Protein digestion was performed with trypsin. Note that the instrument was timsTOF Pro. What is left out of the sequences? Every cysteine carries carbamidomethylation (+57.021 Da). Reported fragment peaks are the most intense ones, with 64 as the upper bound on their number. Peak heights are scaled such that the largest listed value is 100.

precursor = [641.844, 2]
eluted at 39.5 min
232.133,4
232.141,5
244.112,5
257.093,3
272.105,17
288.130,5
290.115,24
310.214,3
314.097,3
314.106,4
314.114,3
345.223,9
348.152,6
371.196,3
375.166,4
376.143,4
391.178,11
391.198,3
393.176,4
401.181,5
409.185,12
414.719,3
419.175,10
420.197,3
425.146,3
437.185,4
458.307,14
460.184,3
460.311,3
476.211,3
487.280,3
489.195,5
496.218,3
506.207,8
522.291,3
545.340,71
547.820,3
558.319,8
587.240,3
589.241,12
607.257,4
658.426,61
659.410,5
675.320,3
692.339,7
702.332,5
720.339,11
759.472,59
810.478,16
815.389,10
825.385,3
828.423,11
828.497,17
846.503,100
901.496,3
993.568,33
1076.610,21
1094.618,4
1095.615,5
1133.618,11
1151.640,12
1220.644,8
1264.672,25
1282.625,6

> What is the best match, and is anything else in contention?
#1 MGTFSTISIIGR	0.99

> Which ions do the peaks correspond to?
232.141 → y2
272.105 → b3-H2O
290.115 → b3
345.223 → y3
393.176 → internal-GTFS
419.175 → b4-H2O
437.185 → b4
458.307 → y4
506.207 → b5-H2O
545.340 → y5
547.820 → y10++
607.257 → b6-H2O
658.426 → y6
720.339 → b7-H2O
759.472 → y7
825.385 → b8
828.497 → y8-H2O
846.503 → y8
993.568 → y9
1076.610 → y10-H2O
1094.618 → y10
1095.615 → y10 13C
1133.618 → y11-H2O
1151.640 → y11

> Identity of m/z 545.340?
The annotation at m/z 545.340 is y5, which stands for the last 5 residues (SIIGR), charge 1+.

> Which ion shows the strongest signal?
The m/z 846.503 peak is y8, meaning the last 8 residues (STISIIGR), charge 1+.

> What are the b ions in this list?
b3, b4 and b8.

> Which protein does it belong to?
Oligosaccharide translocase/flippase (CCNA_00467, A0A0H3C5Y2), residues 140 to 151.